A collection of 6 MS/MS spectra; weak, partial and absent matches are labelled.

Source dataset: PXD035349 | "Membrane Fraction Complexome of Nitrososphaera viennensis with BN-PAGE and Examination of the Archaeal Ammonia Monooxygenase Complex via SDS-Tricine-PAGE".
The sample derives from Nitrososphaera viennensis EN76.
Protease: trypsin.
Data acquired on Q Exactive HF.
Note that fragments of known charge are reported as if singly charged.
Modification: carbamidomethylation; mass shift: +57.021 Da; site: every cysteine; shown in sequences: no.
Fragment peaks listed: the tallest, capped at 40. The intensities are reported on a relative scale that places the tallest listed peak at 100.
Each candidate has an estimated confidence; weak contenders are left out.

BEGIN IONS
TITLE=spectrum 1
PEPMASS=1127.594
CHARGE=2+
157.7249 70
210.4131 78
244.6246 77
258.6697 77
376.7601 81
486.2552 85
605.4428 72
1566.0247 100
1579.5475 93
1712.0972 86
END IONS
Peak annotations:
ion	m/z
b(5)	486.2552
Sequence: TVVADVPSAVVPSASEDDVVIGK (about even, 60%) / another sequence or form (about even, 40%)

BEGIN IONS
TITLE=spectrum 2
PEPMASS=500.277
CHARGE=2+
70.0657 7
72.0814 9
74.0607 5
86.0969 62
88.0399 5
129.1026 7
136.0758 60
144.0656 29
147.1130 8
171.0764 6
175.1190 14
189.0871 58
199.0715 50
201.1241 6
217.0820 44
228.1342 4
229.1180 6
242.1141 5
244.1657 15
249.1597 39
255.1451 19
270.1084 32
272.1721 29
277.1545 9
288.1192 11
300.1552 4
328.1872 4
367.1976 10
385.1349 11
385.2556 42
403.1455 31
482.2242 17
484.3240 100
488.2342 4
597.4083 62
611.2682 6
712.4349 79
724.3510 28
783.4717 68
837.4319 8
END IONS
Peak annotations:
ion	m/z
imm(P)	70.0657
imm(V)	72.0814
imm(T)	74.0607
imm(L/I)	86.0969
a(1)	88.0399
y(1)	175.1190
a(2)	189.0871
b(2)-H2O	199.0715
internal-DI-CO	201.1241
b(2)	217.0820
internal-DI	229.1180
y(2)-NH3	255.1451
b(3)-H2O	270.1084
y(2)	272.1721
b(3)	288.1192
internal-ADI	300.1552
internal-DIV	328.1872
b(4)-H2O	385.1349
y(3)	385.2556
b(4)	403.1455
y(4)	484.3240
y(5)	597.4083
y(6)	712.4349
y(7)	783.4717
Sequence: DTADIVLPR (almost certain, 99%)
Calculated monoisotopic mass: 998.5397 Da; Source protein: Large ribosomal subunit protein uL10 (rpl10p, A0A060HH77); Order not shown by the fragments: D1-T2

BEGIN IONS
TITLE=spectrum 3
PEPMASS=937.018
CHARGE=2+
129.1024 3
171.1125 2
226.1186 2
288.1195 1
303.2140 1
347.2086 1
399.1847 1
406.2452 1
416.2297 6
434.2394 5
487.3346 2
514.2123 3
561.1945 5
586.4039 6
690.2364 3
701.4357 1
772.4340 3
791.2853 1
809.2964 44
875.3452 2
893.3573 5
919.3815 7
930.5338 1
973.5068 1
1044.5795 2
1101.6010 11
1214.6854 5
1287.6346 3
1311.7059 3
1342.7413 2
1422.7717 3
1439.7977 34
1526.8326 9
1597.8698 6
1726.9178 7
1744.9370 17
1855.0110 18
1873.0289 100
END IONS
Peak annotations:
ion	m/z
y(1)-H2O	129.1024
y(2)	303.2140
b(3)	347.2086
a(4)	406.2452
b(4)-H2O	416.2297
b(4)	434.2394
y(4)	487.3346
y(5)	586.4039
y(6)	701.4357
b(7)	772.4340
y(8)	930.5338
y(9)	1044.5795
y(10)	1101.6010
y(11)	1214.6854
b(12)	1287.6346
y(12)	1342.7413
y(13)-NH3	1422.7717
y(13)	1439.7977
y(14)	1526.8326
y(15)	1597.8698
b(16)	1726.9178
y(16)	1744.9370
parent	1873.0289
Sequence: KFASPQLGNTQDVALRK (almost certain, 99%)
Calculated monoisotopic mass: 1872.0217 Da; Source protein: ABC uptake transporter, substrate-binding protein (NVIE_024150, A0A060HND3); Order not shown by the fragments: T10-Q11, A14-L15

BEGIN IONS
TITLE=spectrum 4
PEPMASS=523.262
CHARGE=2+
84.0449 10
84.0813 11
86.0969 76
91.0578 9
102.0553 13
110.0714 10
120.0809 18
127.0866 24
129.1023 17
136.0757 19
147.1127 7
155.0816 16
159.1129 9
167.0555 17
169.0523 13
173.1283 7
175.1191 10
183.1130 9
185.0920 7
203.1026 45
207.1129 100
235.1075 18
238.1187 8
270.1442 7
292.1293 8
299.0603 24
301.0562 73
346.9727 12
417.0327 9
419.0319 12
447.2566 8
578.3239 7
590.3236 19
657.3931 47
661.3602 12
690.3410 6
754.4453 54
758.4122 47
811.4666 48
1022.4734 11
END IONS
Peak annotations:
ion	m/z
imm(E-H2O)	84.0449
imm(L/I)	86.0969
imm(E)	102.0553
y(2)-H2O	185.0920
y(2)	203.1026
Sequence: TGSLANVEAPS (about even, 60%) / another sequence or form (about even, 40%)

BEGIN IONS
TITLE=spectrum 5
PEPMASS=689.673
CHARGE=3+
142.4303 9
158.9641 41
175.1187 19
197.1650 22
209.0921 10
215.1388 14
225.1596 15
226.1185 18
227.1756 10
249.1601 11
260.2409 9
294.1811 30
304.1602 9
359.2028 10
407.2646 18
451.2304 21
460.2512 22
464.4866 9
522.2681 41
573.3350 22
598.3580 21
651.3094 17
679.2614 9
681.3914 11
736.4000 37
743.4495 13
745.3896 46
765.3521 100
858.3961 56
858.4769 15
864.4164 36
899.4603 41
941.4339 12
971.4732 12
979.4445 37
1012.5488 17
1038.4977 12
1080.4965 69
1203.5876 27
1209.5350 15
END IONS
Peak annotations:
ion	m/z
y(1)	175.1187
y(3) 2+	226.1185
internal-LL	227.1756
y(2)	304.1602
y(3)	451.2304
y(4)	522.2681
b(5)	598.3580
y(5)	651.3094
b(6)-CH4SO	681.3914
b(6)	745.3896
y(6)	765.3521
b(7)	858.4769
y(7)	864.4164
y(8)	979.4445
y(9)	1080.4965
b(10)	1203.5876
y(10)	1209.5350
Sequence: NKELLM[Oxidation]IETDVNEAFER (almost certain, 99%)
Calculated monoisotopic mass: 2065.9990 Da; Source protein: A-type ATP synthase subunit E (atpE, A0A060HIZ5); Order not shown by the fragments: N1-L5

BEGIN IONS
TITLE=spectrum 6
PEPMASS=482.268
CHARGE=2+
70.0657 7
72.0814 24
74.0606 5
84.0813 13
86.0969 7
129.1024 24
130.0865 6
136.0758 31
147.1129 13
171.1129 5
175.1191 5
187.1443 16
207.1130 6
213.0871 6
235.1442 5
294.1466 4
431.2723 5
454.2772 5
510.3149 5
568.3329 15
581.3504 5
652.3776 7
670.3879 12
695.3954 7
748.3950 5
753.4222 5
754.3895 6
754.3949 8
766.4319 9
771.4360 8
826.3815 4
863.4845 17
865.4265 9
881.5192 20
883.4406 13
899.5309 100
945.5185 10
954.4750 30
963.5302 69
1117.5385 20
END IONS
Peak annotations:
ion	m/z
imm(T)	74.0606
imm(K-NH3)	84.0813
imm(L/I)	86.0969
y(1)-H2O	129.1024
y(1)-NH3	130.0865
y(1)	147.1129
y(2)	294.1466
b(6)-H2O	652.3776
b(6)	670.3879
b(7)-CH4SO	753.4222
parent	963.5302
Sequence: IREIGTM[Oxidation]K (highly likely, 90%)
Calculated monoisotopic mass: 962.5219 Da; Source protein: ABC efflux transporter, FtsX-domain permease protein (NVIE_028560, A0A060HPR4); Order not shown by the fragments: I1-T6